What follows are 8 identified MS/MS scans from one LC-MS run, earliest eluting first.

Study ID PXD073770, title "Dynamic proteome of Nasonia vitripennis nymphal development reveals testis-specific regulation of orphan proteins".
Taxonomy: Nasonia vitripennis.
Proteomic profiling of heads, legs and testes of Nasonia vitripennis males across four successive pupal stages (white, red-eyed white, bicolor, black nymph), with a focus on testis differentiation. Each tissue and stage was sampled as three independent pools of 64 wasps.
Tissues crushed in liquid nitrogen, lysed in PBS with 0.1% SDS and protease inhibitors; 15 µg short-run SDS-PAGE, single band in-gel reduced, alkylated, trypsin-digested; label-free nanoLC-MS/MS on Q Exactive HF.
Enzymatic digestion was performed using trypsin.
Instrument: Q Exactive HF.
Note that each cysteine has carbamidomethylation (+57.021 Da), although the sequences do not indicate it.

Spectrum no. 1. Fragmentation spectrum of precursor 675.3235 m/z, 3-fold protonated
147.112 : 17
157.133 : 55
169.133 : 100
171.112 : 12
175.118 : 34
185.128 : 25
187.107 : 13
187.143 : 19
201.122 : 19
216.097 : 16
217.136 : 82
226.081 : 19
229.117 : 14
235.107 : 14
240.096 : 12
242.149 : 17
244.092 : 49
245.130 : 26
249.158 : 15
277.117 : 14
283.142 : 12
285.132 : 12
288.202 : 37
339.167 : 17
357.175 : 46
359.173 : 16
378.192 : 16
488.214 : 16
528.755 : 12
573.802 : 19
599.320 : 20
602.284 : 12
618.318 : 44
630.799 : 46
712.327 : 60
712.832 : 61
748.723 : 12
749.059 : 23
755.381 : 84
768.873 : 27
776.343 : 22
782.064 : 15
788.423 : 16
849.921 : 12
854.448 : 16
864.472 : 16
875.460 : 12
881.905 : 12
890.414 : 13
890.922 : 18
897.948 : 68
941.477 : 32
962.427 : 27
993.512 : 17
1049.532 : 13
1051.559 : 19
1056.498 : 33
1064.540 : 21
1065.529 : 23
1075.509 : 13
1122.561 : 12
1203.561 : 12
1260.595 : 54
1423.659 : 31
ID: LMNELYGFDSVHNSEIR
ID confidence: high
Lower-ranked matches: none
Fragment ions:
147.112 : 17 (?)
157.133 : 55 (?)
169.133 : 100 (?)
171.112 : 12 (?)
175.118 : 34 (y1+)
185.128 : 25 (?)
187.107 : 13 (internal SV)
187.143 : 19 (?)
201.122 : 19 (?)
216.097 : 16 (internal NE-CO)
217.136 : 82 (a2+)
226.081 : 19 (internal NE-H2O)
229.117 : 14 (?)
235.107 : 14 (?)
240.096 : 12 (?)
242.149 : 17 (?)
244.092 : 49 (internal NE)
245.130 : 26 (b2+)
249.158 : 15 (?)
277.117 : 14 (?)
283.142 : 12 (?)
285.132 : 12 (?)
288.202 : 37 (y2+)
339.167 : 17 (internal NEL-H2O)
357.175 : 46 (internal NEL)
359.173 : 16 (b3+)
378.192 : 16 (y6++)
488.214 : 16 (b4+)
528.755 : 12 (y9++)
573.802 : 19 (?)
599.320 : 20 (?)
602.284 : 12 (y10++)
618.318 : 44 (y5+)
630.799 : 46 (y11++)
712.327 : 60 (y12++)
712.832 : 61 (y12++ iso1)
748.723 : 12 (?)
749.059 : 23 (?)
755.381 : 84 (y6+)
768.873 : 27 (y13++)
776.343 : 22 (?)
782.064 : 15 (?)
788.423 : 16 (?)
849.921 : 12 (?)
854.448 : 16 (y7+)
864.472 : 16 (?)
875.460 : 12 (?)
881.905 : 12 (y15-NH3++)
890.414 : 13 (y15++)
890.922 : 18 (y15++ iso1)
897.948 : 68 (?)
941.477 : 32 (y8+)
962.427 : 27 (?)
993.512 : 17 (?)
1049.532 : 13 (?)
1051.559 : 19 (?)
1056.498 : 33 (y9+)
1064.540 : 21 (?)
1065.529 : 23 (?)
1075.509 : 13 (?)
1122.561 : 12 (?)
1203.561 : 12 (y10+)
1260.595 : 54 (y11+)
1423.659 : 31 (y12+)

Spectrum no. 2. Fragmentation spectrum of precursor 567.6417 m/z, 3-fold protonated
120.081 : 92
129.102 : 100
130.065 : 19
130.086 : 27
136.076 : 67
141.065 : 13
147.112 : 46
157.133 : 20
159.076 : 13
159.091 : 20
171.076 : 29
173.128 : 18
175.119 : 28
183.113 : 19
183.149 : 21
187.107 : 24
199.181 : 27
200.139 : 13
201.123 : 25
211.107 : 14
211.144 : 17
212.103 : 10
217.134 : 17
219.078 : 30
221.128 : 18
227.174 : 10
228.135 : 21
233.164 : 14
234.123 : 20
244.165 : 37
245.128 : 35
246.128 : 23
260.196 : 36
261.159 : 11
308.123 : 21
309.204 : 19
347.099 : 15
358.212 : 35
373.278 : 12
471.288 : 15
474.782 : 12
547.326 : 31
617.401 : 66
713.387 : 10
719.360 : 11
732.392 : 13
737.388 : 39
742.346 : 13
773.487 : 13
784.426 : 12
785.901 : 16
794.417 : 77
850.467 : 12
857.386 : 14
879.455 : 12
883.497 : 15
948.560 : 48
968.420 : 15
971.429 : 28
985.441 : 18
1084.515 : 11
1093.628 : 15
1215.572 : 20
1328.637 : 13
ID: INNERWDGVPFILK
ID confidence: high
Lower-ranked matches: none
Fragment ions:
120.081 : 92 (imm(F))
129.102 : 100 (y1-H2O+)
130.065 : 19 (?)
130.086 : 27 (y1-NH3+)
136.076 : 67 (?)
141.065 : 13 (?)
147.112 : 46 (y1+)
157.133 : 20 (?)
159.076 : 13 (?)
159.091 : 20 (imm(W))
171.076 : 29 (?)
173.128 : 18 (?)
175.119 : 28 (?)
183.113 : 19 (?)
183.149 : 21 (?)
187.107 : 24 (?)
199.181 : 27 (?)
200.139 : 13 (a2+)
201.123 : 25 (?)
211.107 : 14 (b2-NH3+)
211.144 : 17 (?)
212.103 : 10 (?)
217.134 : 17 (?)
219.078 : 30 (?)
221.128 : 18 (?)
227.174 : 10 (?)
228.135 : 21 (b2+)
233.164 : 14 (?)
234.123 : 20 (?)
244.165 : 37 (?)
245.128 : 35 (?)
246.128 : 23 (?)
260.196 : 36 (y2+)
261.159 : 11 (?)
308.123 : 21 (?)
309.204 : 19 (y5++)
347.099 : 15 (?)
358.212 : 35 (internal PFI)
373.278 : 12 (y3+)
471.288 : 15 (?)
474.782 : 12 (?)
547.326 : 31 (?)
617.401 : 66 (y5+)
713.387 : 10 (?)
719.360 : 11 (?)
732.392 : 13 (?)
737.388 : 39 (y12++)
742.346 : 13 (?)
773.487 : 13 (y7+)
784.426 : 12 (?)
785.901 : 16 (y13-NH3++)
794.417 : 77 (y13++)
850.467 : 12 (?)
857.386 : 14 (?)
879.455 : 12 (?)
883.497 : 15 (?)
948.560 : 48 (?)
968.420 : 15 (b8-NH3+)
971.429 : 28 (?)
985.441 : 18 (b8+)
1084.515 : 11 (b9+)
1093.628 : 15 (?)
1215.572 : 20 (?)
1328.637 : 13 (b11+)

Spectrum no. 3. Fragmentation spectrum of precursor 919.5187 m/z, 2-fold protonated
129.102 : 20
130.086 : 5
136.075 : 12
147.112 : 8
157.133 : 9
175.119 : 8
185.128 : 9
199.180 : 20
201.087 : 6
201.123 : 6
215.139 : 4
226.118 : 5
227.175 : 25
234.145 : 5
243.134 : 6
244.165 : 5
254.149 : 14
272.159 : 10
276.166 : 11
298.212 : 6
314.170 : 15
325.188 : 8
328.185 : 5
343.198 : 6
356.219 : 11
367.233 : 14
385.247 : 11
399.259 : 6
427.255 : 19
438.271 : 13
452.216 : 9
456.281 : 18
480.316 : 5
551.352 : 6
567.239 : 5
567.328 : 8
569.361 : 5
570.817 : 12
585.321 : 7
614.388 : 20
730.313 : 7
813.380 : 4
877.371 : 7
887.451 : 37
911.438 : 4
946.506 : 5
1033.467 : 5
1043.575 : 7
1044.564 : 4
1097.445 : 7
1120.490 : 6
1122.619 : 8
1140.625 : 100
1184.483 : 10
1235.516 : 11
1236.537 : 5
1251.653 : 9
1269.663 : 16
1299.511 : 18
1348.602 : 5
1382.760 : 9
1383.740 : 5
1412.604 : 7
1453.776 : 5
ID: ASILAIEPPSSGTPGIISK
ID confidence: high
Lower-ranked matches: none
Fragment ions:
129.102 : 20 (y1-H2O+)
130.086 : 5 (y1-NH3+)
136.075 : 12 (?)
147.112 : 8 (y1+)
157.133 : 9 (internal LA-CO)
175.119 : 8 (?)
185.128 : 9 (internal LA)
199.180 : 20 (?)
201.087 : 6 (?)
201.123 : 6 (internal SI)
215.139 : 4 (internal IE-CO)
226.118 : 5 (?)
227.175 : 25 (?)
234.145 : 5 (y2+)
243.134 : 6 (internal IE)
244.165 : 5 (a3+)
254.149 : 14 (b3-H2O+)
272.159 : 10 (b3+)
276.166 : 11 (?)
298.212 : 6 (internal ILA)
314.170 : 15 (internal AIE)
325.188 : 8 (?)
328.185 : 5 (?)
343.198 : 6 (?)
356.219 : 11 (?)
367.233 : 14 (b4-H2O+)
385.247 : 11 (b4+)
399.259 : 6 (?)
427.255 : 19 (?)
438.271 : 13 (b5-H2O+)
452.216 : 9 (?)
456.281 : 18 (b5+)
480.316 : 5 (?)
551.352 : 6 (b6-H2O+)
567.239 : 5 (?)
567.328 : 8 (?)
569.361 : 5 (b6+)
570.817 : 12 (y12++)
585.321 : 7 (?)
614.388 : 20 (y6+)
730.313 : 7 (?)
813.380 : 4 (?)
877.371 : 7 (?)
887.451 : 37 (?)
911.438 : 4 (?)
946.506 : 5 (y10+)
1033.467 : 5 (?)
1043.575 : 7 (y11+)
1044.564 : 4 (?)
1097.445 : 7 (?)
1120.490 : 6 (?)
1122.619 : 8 (y12-H2O+)
1140.625 : 100 (y12+)
1184.483 : 10 (?)
1235.516 : 11 (?)
1236.537 : 5 (?)
1251.653 : 9 (y13-H2O+)
1269.663 : 16 (y13+)
1299.511 : 18 (?)
1348.602 : 5 (?)
1382.760 : 9 (y14+)
1383.740 : 5 (?)
1412.604 : 7 (?)
1453.776 : 5 (y15+)
Apparently also in the isolation window: ILEAIDSGYFYDTM[Oxidation]GK (2+, m/z 919.93): 227.18 is b2+; 356.22 is b3+; 427.26 is b4+; 452.22 is y4+; 567.24 is y5+; 877.37 is y7+; 1184.48 is y10+; 1299.51 is y11+; 1412.60 is y12+

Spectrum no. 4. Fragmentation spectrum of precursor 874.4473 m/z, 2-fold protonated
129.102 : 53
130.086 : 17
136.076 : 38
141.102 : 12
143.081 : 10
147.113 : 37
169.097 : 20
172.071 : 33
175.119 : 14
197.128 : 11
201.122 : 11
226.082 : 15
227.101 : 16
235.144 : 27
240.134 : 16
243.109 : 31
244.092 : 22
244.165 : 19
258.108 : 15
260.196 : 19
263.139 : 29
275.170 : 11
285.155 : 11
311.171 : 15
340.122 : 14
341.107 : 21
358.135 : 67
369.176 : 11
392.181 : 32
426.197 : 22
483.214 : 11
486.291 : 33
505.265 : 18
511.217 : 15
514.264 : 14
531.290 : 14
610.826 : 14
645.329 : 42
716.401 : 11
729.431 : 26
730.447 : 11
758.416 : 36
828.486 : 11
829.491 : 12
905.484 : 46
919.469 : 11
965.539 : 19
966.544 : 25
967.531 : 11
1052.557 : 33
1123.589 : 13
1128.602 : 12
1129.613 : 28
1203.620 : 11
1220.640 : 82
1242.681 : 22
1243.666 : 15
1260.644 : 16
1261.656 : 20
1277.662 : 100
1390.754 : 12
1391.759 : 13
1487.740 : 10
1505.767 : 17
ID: NGADLGPAFFLNQQQK
ID confidence: fairly high
Lower-ranked matches: none
Fragment ions:
129.102 : 53 (y1-H2O+)
130.086 : 17 (y1-NH3+)
136.076 : 38 (?)
141.102 : 12 (internal PA-CO)
143.081 : 10 (?)
147.113 : 37 (y1+)
169.097 : 20 (internal PA)
172.071 : 33 (b2+)
175.119 : 14 (?)
197.128 : 11 (?)
201.122 : 11 (?)
226.082 : 15 (b3-NH3+)
227.101 : 16 (?)
235.144 : 27 (?)
240.134 : 16 (?)
243.109 : 31 (b3+)
244.092 : 22 (internal GAD)
244.165 : 19 (?)
258.108 : 15 (?)
260.196 : 19 (?)
263.139 : 29 (?)
275.170 : 11 (y2+)
285.155 : 11 (?)
311.171 : 15 (?)
340.122 : 14 (b4-H2O+)
341.107 : 21 (b4-NH3+)
358.135 : 67 (b4+)
369.176 : 11 (?)
392.181 : 32 (?)
426.197 : 22 (?)
483.214 : 11 (?)
486.291 : 33 (?)
505.265 : 18 (?)
511.217 : 15 (b6-NH3+)
514.264 : 14 (y4-NH3+)
531.290 : 14 (y4+)
610.826 : 14 (y10++)
645.329 : 42 (y5+)
716.401 : 11 (?)
729.431 : 26 (?)
730.447 : 11 (?)
758.416 : 36 (y6+)
828.486 : 11 (?)
829.491 : 12 (?)
905.484 : 46 (y7+)
919.469 : 11 (?)
965.539 : 19 (?)
966.544 : 25 (?)
967.531 : 11 (?)
1052.557 : 33 (y8+)
1123.589 : 13 (y9+)
1128.602 : 12 (?)
1129.613 : 28 (?)
1203.620 : 11 (y10-NH3+)
1220.640 : 82 (y10+)
1242.681 : 22 (?)
1243.666 : 15 (?)
1260.644 : 16 (y11-NH3+)
1261.656 : 20 (y11-NH3+ iso1)
1277.662 : 100 (y11+)
1390.754 : 12 (y12+)
1391.759 : 13 (y12+ iso1)
1487.740 : 10 (?)
1505.767 : 17 (y13+)
Apparently also in the isolation window: VYEILYHLTQPEIK (2+, m/z 873.48): 260.20 is y2+; 263.14 is b2+; 392.18 is b3+; 486.29 is y4+; 505.27 is b4+; 828.49 is y7+; 965.54 is y8+; 1128.60 is y9+

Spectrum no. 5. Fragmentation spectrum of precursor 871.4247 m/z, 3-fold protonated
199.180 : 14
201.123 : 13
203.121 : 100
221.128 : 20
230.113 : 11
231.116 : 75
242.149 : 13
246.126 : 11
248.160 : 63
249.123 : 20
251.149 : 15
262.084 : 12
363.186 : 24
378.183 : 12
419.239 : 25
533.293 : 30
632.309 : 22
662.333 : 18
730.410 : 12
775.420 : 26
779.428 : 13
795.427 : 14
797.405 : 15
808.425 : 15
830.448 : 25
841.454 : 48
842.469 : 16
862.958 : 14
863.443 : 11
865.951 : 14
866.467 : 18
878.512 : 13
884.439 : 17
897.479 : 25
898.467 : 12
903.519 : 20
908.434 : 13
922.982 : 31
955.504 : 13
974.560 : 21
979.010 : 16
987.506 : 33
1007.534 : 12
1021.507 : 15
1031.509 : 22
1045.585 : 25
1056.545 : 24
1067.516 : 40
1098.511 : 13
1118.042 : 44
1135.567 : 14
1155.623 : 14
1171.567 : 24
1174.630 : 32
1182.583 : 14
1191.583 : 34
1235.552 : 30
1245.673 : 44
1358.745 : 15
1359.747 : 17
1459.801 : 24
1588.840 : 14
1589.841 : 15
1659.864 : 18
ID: VMFTCENAAETLAEAAKLEGIDTK
ID confidence: high
Lower-ranked matches: none
Fragment ions:
199.180 : 14 (?)
201.123 : 13 (?)
203.121 : 100 (a2+)
221.128 : 20 (internal FT-CO)
230.113 : 11 (?)
231.116 : 75 (b2+)
242.149 : 13 (?)
246.126 : 11 (?)
248.160 : 63 (y2+)
249.123 : 20 (internal FT)
251.149 : 15 (?)
262.084 : 12 (internal TC)
363.186 : 24 (y3+)
378.183 : 12 (b3+)
419.239 : 25 (?)
533.293 : 30 (y5+)
632.309 : 22 (?)
662.333 : 18 (y6+)
730.410 : 12 (y14++)
775.420 : 26 (y7+)
779.428 : 13 (?)
795.427 : 14 (?)
797.405 : 15 (?)
808.425 : 15 (?)
830.448 : 25 (y16++)
841.454 : 48 (?)
842.469 : 16 (?)
862.958 : 14 (?)
863.443 : 11 (?)
865.951 : 14 (y17++)
866.467 : 18 (?)
878.512 : 13 (?)
884.439 : 17 (?)
897.479 : 25 (?)
898.467 : 12 (?)
903.519 : 20 (y8+)
908.434 : 13 (?)
922.982 : 31 (y18++)
955.504 : 13 (?)
974.560 : 21 (y9+)
979.010 : 16 (?)
987.506 : 33 (y19++)
1007.534 : 12 (?)
1021.507 : 15 (?)
1031.509 : 22 (?)
1045.585 : 25 (y10+)
1056.545 : 24 (?)
1067.516 : 40 (y20++)
1098.511 : 13 (?)
1118.042 : 44 (y21++)
1135.567 : 14 (?)
1155.623 : 14 (?)
1171.567 : 24 (?)
1174.630 : 32 (y11+)
1182.583 : 14 (y22-H2O++)
1191.583 : 34 (y22++)
1235.552 : 30 (?)
1245.673 : 44 (y12+)
1358.745 : 15 (y13+)
1359.747 : 17 (y13+ iso1)
1459.801 : 24 (y14+)
1588.840 : 14 (y15+)
1589.841 : 15 (y15+ iso1)
1659.864 : 18 (y16+)

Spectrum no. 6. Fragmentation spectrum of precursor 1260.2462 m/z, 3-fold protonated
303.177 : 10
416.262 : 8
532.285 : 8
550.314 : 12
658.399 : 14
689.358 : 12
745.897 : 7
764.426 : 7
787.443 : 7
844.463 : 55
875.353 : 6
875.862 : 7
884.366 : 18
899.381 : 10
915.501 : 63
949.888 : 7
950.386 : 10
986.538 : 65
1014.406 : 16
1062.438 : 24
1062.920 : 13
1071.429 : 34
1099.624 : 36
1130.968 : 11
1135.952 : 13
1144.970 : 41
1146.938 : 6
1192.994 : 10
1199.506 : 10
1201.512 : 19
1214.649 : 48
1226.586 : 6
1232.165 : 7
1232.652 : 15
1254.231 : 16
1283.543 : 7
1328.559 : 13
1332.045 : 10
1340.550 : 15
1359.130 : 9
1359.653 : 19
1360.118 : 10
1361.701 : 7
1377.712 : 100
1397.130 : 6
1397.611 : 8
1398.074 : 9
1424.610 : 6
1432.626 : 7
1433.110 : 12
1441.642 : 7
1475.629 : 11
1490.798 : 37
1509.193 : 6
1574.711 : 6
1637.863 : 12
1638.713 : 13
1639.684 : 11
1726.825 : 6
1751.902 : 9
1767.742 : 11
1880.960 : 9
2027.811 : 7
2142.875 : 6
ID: EIDFQEHYHEFYEMENFIYDLAAGENKIQR
ID confidence: high
Lower-ranked matches: none
Fragment ions:
303.177 : 10 (y2+)
416.262 : 8 (y3+)
532.285 : 8 (?)
550.314 : 12 (y10++)
658.399 : 14 (y5+)
689.358 : 12 (y12++)
745.897 : 7 (y13++)
764.426 : 7 (?)
787.443 : 7 (y6+)
844.463 : 55 (y7+)
875.353 : 6 (b13-H2O++)
875.862 : 7 (b13-NH3++)
884.366 : 18 (b13++)
899.381 : 10 (b7+)
915.501 : 63 (y8+)
949.888 : 7 (b14++)
950.386 : 10 (b14++ iso1)
986.538 : 65 (y9+)
1014.406 : 16 (b15++)
1062.438 : 24 (b8+)
1062.920 : 13 (b16-NH3++)
1071.429 : 34 (b16++)
1099.624 : 36 (y10+)
1130.968 : 11 (?)
1135.952 : 13 (b17-H2O++)
1144.970 : 41 (b17++)
1146.938 : 6 (?)
1192.994 : 10 (b18-NH3++)
1199.506 : 10 (b9+)
1201.512 : 19 (b18++)
1214.649 : 48 (y11+)
1226.586 : 6 (?)
1232.165 : 7 (?)
1232.652 : 15 (?)
1254.231 : 16 (precursor-H2O+++)
1283.543 : 7 (?)
1328.559 : 13 (b10+)
1332.045 : 10 (b20-NH3++)
1340.550 : 15 (b20++)
1359.130 : 9 (y22++)
1359.653 : 19 (?)
1360.118 : 10 (?)
1361.701 : 7 (?)
1377.712 : 100 (y12+)
1397.130 : 6 (?)
1397.611 : 8 (?)
1398.074 : 9 (?)
1424.610 : 6 (?)
1432.626 : 7 (b22++)
1433.110 : 12 (?)
1441.642 : 7 (?)
1475.629 : 11 (b11+)
1490.798 : 37 (y13+)
1509.193 : 6 (y24++)
1574.711 : 6 (?)
1637.863 : 12 (y14+)
1638.713 : 13 (?)
1639.684 : 11 (?)
1726.825 : 6 (?)
1751.902 : 9 (y15+)
1767.742 : 11 (b13+)
1880.960 : 9 (y16+)
2027.811 : 7 (b15+)
2142.875 : 6 (?)

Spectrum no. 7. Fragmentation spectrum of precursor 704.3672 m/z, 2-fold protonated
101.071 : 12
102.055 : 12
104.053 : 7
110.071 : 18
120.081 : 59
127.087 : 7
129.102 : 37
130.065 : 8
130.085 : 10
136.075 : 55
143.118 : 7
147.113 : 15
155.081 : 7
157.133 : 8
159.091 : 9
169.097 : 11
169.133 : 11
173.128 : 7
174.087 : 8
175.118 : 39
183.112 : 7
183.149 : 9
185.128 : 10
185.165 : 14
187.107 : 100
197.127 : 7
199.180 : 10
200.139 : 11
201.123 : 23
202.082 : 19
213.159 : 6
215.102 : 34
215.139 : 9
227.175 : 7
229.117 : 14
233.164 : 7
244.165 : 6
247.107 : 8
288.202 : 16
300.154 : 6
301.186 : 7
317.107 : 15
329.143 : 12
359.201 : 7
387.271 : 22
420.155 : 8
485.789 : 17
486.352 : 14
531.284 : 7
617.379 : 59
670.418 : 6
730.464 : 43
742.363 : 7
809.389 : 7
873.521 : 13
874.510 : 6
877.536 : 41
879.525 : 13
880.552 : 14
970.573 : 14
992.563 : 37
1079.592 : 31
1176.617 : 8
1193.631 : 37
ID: DVNSDFIMVVLR
ID confidence: high
Lower-ranked matches: none
Fragment ions:
101.071 : 12 (?)
102.055 : 12 (?)
104.053 : 7 (imm(M))
110.071 : 18 (?)
120.081 : 59 (imm(F))
127.087 : 7 (?)
129.102 : 37 (?)
130.065 : 8 (?)
130.085 : 10 (?)
136.075 : 55 (?)
143.118 : 7 (?)
147.113 : 15 (?)
155.081 : 7 (?)
157.133 : 8 (?)
159.091 : 9 (?)
169.097 : 11 (?)
169.133 : 11 (?)
173.128 : 7 (?)
174.087 : 8 (internal NS-CO)
175.118 : 39 (y1+)
183.112 : 7 (?)
183.149 : 9 (?)
185.128 : 10 (?)
185.165 : 14 (internal VL-CO)
187.107 : 100 (a2+)
197.127 : 7 (?)
199.180 : 10 (?)
200.139 : 11 (?)
201.123 : 23 (?)
202.082 : 19 (internal NS)
213.159 : 6 (internal VL)
215.102 : 34 (b2+)
215.139 : 9 (?)
227.175 : 7 (?)
229.117 : 14 (?)
233.164 : 7 (?)
244.165 : 6 (?)
247.107 : 8 (?)
288.202 : 16 (y2+)
300.154 : 6 (?)
301.186 : 7 (?)
317.107 : 15 (internal NSD)
329.143 : 12 (b3+)
359.201 : 7 (?)
387.271 : 22 (y3+)
420.155 : 8 (?)
485.789 : 17 (?)
486.352 : 14 (?)
531.284 : 7 (?)
617.379 : 59 (y5+)
670.418 : 6 (?)
730.464 : 43 (y6+)
742.363 : 7 (?)
809.389 : 7 (?)
873.521 : 13 (?)
874.510 : 6 (?)
877.536 : 41 (y7+)
879.525 : 13 (?)
880.552 : 14 (?)
970.573 : 14 (?)
992.563 : 37 (y8+)
1079.592 : 31 (y9+)
1176.617 : 8 (?)
1193.631 : 37 (y10+)

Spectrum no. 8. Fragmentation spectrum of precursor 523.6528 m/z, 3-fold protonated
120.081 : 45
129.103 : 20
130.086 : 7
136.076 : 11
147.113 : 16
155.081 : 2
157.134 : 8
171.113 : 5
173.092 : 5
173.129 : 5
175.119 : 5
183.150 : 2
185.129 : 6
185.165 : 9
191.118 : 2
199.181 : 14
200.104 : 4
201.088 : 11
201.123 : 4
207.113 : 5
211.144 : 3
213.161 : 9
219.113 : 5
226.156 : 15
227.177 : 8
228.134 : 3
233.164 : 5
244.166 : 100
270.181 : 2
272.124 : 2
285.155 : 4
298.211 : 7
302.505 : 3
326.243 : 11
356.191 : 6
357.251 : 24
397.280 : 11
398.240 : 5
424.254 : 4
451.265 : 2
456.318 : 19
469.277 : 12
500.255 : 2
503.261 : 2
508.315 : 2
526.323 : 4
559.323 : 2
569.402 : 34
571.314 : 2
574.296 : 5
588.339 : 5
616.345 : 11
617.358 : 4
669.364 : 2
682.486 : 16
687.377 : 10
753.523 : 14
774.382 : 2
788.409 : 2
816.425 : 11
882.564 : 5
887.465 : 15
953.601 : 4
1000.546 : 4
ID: LGVQAFAEALLVIPK
ID confidence: high
Lower-ranked matches: none
Fragment ions:
120.081 : 45 (imm(F))
129.103 : 20 (y1-H2O+)
130.086 : 7 (y1-NH3+)
136.076 : 11 (?)
147.113 : 16 (y1+)
155.081 : 2 (?)
157.134 : 8 (internal AL-CO)
171.113 : 5 (b2+)
173.092 : 5 (internal AE-CO)
173.129 : 5 (?)
175.119 : 5 (?)
183.150 : 2 (internal IP-CO)
185.129 : 6 (internal AL)
185.165 : 9 (internal LV-CO)
191.118 : 2 (internal AF-CO)
199.181 : 14 (internal LL-CO)
200.104 : 4 (internal QA)
201.088 : 11 (internal AE)
201.123 : 4 (?)
207.113 : 5 (?)
211.144 : 3 (internal IP)
213.161 : 9 (internal LV)
219.113 : 5 (internal AF)
226.156 : 15 (y2-H2O+)
227.177 : 8 (internal LL)
228.134 : 3 (internal VQ)
233.164 : 5 (?)
244.166 : 100 (y2+)
270.181 : 2 (b3+)
272.124 : 2 (internal AEA)
285.155 : 4 (internal GVQ)
298.211 : 7 (internal ALL)
302.505 : 3 (?)
326.243 : 11 (internal LLV)
356.191 : 6 (internal GVQA)
357.251 : 24 (y3+)
397.280 : 11 (internal ALLV)
398.240 : 5 (b4+)
424.254 : 4 (?)
451.265 : 2 (b5-H2O+)
456.318 : 19 (y4+)
469.277 : 12 (b5+)
500.255 : 2 (?)
503.261 : 2 (?)
508.315 : 2 (?)
526.323 : 4 (?)
559.323 : 2 (?)
569.402 : 34 (y5+)
571.314 : 2 (?)
574.296 : 5 (?)
588.339 : 5 (?)
616.345 : 11 (b6+)
617.358 : 4 (?)
669.364 : 2 (?)
682.486 : 16 (y6+)
687.377 : 10 (b7+)
753.523 : 14 (y7+)
774.382 : 2 (?)
788.409 : 2 (?)
816.425 : 11 (b8+)
882.564 : 5 (y8+)
887.465 : 15 (b9+)
953.601 : 4 (y9+)
1000.546 : 4 (b10+)